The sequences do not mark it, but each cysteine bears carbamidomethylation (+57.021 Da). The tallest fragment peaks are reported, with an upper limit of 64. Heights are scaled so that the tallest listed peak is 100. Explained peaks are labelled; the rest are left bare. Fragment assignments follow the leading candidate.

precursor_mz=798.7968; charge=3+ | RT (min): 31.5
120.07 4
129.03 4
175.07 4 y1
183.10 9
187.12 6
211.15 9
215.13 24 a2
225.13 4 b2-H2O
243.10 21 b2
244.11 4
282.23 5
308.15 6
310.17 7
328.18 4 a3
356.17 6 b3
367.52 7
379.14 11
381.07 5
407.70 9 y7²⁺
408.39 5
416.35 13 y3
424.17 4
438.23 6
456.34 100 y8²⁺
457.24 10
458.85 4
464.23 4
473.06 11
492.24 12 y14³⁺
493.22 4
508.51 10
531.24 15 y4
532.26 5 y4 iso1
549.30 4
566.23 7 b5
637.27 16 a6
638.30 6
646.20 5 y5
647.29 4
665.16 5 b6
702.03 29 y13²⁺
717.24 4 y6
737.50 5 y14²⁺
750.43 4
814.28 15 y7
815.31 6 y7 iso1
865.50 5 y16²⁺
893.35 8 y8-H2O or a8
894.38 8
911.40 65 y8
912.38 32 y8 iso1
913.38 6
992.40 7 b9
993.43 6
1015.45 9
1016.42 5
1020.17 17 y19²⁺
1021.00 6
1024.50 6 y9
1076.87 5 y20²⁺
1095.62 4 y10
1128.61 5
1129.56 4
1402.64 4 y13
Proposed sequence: EILPLVQQAPPLALPPAN(deam)DKIR
Estimated confidence: 98%
PTMs: deamidation on N18
Elemental formula: C110H184N28O31
Calculated monoisotopic mass: 2393.3682 Da
Precursor error: +0.1 ppm
Bonds covered: 15 of 21
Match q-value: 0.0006
From protein: Integrator complex subunit 4 (IntS4, Q9W3E1)
Residues: 868-889

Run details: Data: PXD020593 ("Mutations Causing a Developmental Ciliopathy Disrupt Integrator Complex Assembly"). The study covers Drosophila melanogaster and Homo sapiens. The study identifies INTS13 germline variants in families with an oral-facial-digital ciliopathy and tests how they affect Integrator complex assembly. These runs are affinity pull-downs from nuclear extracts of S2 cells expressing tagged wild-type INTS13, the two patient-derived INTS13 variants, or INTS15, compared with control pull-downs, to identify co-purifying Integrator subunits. The protease used was trypsin. Source instrument: Orbitrap Fusion. The fragment scans are low resolution (about ±0.5 m/z).